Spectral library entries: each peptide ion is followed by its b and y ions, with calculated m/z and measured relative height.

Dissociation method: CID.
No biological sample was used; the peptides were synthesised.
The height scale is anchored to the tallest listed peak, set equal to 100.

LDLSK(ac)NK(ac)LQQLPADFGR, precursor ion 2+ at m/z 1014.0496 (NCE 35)
379.209: 16 [y3]
494.236: 4 [y4]
565.273: 2 [y5]
599.340: 1 [b5]
662.326: 100 [y6]
713.383: 2 [b6]
775.410: 22 [y7]
843.452: 5 [y14^2+]
883.488: 5 [b7]
903.468: 11 [y8]
996.572: 14 [b8]
1031.527: 10 [y9]
1124.631: 5 [b9]
1144.611: 8 [y10]
1252.690: 8 [b10]
1314.716: 3 [y11]
1365.774: 26 [b11]
1428.759: 3 [y12]
1533.864: 1 [b13]
1648.891: 2 [b14]

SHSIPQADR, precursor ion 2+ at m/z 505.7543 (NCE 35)
175.119: 4 [y1]
225.098: 49 [b2]
293.651: 21 [y5^2+]
312.130: 14 [b3]
361.183: 1 [y3]
425.214: 18 [b4]
462.238: 11 [y8^2+]
489.242: 9 [y4]
586.294: 100 [y5]
650.326: 2 [b6]
699.378: 36 [y6]
786.410: 92 [y7]
836.390: 5 [b8]

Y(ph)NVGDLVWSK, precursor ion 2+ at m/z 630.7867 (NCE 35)
234.145: 9 [y2]
358.080: 30 [b2]
420.224: 61 [y3]
457.148: 56 [b3]
509.272: 1 [y9^2+]
514.170: 5 [b4]
519.293: 24 [y4]
742.281: 13 [b6]
747.404: 11 [y6]
804.425: 100 [y7]
841.349: 39 [b7]
903.493: 32 [y8]
1017.536: 1 [y9]
1027.428: 18 [b8]
1114.460: 4 [b9]

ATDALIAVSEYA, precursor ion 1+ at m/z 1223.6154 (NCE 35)
585.324: 3 [b6]
639.298: 2 [y6]
656.361: 9 [b7]
755.430: 25 [b8]
842.462: 9 [b9]
865.467: 1 [y8]
936.504: 2 [y9]
971.504: 24 [b10]
1134.568: 100 [b11]
1152.578: 9 [y11]

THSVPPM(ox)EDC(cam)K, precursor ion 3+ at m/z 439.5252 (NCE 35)
239.114: 14 [b2]
261.637: 18 [b5^2+]
276.110: 3 [y4^2+]
307.143: 35 [y2]
310.164: 48 [b6^2+]
326.146: 4 [b3]
383.681: 56 [b7^2+]
398.154: 26 [y6^2+]
422.170: 35 [y3]
425.214: 78 [b4]
446.681: 57 [y7^2+]
448.203: 5 [b8^2+]
496.215: 2 [y8^2+]
505.716: 9 [b9^2+]
522.267: 37 [b5]
539.731: 6 [y9^2+]
551.213: 100 [y4]
585.731: 25 [b10^2+]
698.248: 31 [y5]
766.355: 3 [b7]
795.301: 19 [y6]
892.354: 2 [y7]

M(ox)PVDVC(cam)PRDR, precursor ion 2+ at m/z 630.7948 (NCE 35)
401.703: 100 [y6^2+]
459.191: 86 [b4]
508.751: 43 [y8^2+]
558.259: 14 [b5]
802.399: 71 [y6]
1086.471: 71 [b9]

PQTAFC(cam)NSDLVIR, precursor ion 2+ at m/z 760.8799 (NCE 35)
226.119: 10 [b2]
288.203: 13 [y2]
327.166: 13 [b3]
387.271: 11 [y3]
398.203: 9 [b4]
500.355: 42 [y4]
545.272: 9 [b5]
562.282: 5 [y9^2+]
597.800: 2 [y10^2+]
615.382: 9 [y5]
648.324: 3 [y11^2+]
702.414: 20 [y6]
705.302: 7 [b6]
712.354: 5 [y12^2+]
816.457: 31 [y7]
819.345: 4 [b7]
906.377: 2 [b8]
976.488: 80 [y8]
1021.404: 22 [b9]
1123.556: 78 [y9]
1134.488: 5 [b10]
1194.594: 40 [y10]
1233.557: 7 [b11]
1295.641: 100 [y11]
1346.641: 8 [b12]
1423.700: 2 [y12]

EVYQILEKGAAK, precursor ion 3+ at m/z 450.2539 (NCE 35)
218.150: 1 [y2]
229.118: 2 [b2]
237.655: 12 [y5^2+]
289.187: 3 [y3]
302.177: 20 [y6^2+]
346.208: 16 [y4]
358.719: 49 [y7^2+]
415.261: 100 [y8^2+]
474.303: 1 [y5]
479.290: 60 [y9^2+]
502.277: 18 [b8^2+]
560.822: 86 [y10^2+]

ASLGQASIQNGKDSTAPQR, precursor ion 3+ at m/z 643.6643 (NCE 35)
272.160: 1 [b3]
286.661: 1 [y5^2+]
329.182: 4 [b4]
330.177: 1 [y6^2+]
400.230: 13 [y3]
451.738: 2 [y8^2+]
457.241: 9 [b5]
471.267: 10 [y4]
480.249: 5 [y9^2+]
528.278: 13 [b6]
537.270: 16 [y10^2+]
572.315: 25 [y5]
578.309: 2 [b12^2+]
601.300: 15 [y11^2+]
615.310: 6 [b7]
635.823: 6 [b13^2+]
657.842: 9 [y12^2+]
659.347: 6 [y6]
679.339: 4 [b14^2+]
701.358: 69 [y13^2+]
728.394: 7 [b8]
729.863: 4 [b15^2+]
736.876: 75 [y14^2+]
774.374: 7 [y7]
800.906: 30 [y15^2+]
813.908: 2 [b17^2+]
829.416: 100 [y16^2+]
856.452: 4 [b9]
877.937: 4 [b18^2+]
885.958: 21 [y17^2+]
929.474: 2 [y18^2+]
970.495: 1 [b10]

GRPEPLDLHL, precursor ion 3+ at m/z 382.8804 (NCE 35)
132.102: 2 [y1]
214.130: 4 [b2]
220.616: 2 [b4^2+]
249.140: 7 [y4^2+]
269.161: 29 [y2]
325.685: 100 [b6^2+]
354.208: 28 [y6^2+]
440.225: 20 [b4]
467.256: 2 [y8^2+]
497.272: 89 [y4]
508.270: 6 [b9^2+]
537.278: 9 [b5]
610.356: 10 [y5]
650.362: 2 [b6]
707.409: 3 [y6]

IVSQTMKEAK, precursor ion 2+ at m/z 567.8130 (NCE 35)
213.160: 12 [b2]
218.150: 22 [y2]
300.192: 2 [b3]
347.193: 5 [y3]
418.221: 2 [y7^2+]
428.250: 1 [b4]
459.242: 1 [b8^2+]
461.737: 100 [y8^2+]
475.287: 4 [y4]
494.760: 2 [b9^2+]
511.271: 24 [y9^2+]
529.298: 4 [b5]
606.328: 9 [y5]
660.339: 4 [b6]
707.376: 20 [y6]
788.433: 4 [b7]
835.434: 9 [y7]
917.476: 54 [b8]
922.466: 92 [y8]
988.513: 16 [b9]
1021.535: 2 [y9]